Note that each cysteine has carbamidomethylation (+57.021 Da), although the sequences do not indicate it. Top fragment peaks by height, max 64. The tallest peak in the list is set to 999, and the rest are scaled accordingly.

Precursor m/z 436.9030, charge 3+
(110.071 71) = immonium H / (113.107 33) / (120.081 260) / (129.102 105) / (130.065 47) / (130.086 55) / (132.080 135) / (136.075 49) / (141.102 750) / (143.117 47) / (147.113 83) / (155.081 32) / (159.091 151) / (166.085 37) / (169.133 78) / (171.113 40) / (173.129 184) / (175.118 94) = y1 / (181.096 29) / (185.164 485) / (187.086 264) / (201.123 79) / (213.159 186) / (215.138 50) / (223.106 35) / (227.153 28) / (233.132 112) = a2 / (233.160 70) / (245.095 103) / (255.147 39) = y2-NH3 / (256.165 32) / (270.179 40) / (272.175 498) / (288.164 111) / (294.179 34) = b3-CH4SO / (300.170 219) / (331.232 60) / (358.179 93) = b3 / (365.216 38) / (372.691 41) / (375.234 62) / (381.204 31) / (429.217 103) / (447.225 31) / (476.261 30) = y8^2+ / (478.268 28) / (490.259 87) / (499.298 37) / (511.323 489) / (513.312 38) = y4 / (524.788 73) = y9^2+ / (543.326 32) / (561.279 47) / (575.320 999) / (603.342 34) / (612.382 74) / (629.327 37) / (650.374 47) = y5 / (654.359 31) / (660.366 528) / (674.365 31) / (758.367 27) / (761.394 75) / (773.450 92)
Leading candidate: M[Oxidation]LPGMLHQIPR
Reliability: 90%
PTMs: oxidation on M1
Formula: C57H97N17O14S2
Error: +2.2 ppm
Intensity explained: 8%
Cleavages seen: 5 of 10
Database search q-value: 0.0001
Order taken from the database: M1-L2, G4-L6, Q8-P10

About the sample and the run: Species: Arabidopsis thaliana. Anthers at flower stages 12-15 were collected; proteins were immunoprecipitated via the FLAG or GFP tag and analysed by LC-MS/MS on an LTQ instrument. Sample details: material: anthers; time: flower stage 12-15; genotype: QQS overexpression (35S:QQS-GFP); extract: anti-GFP immunoprecipitation. Protease: trypsin. Acquisition details: instrument LTQ, fragmentation HCD.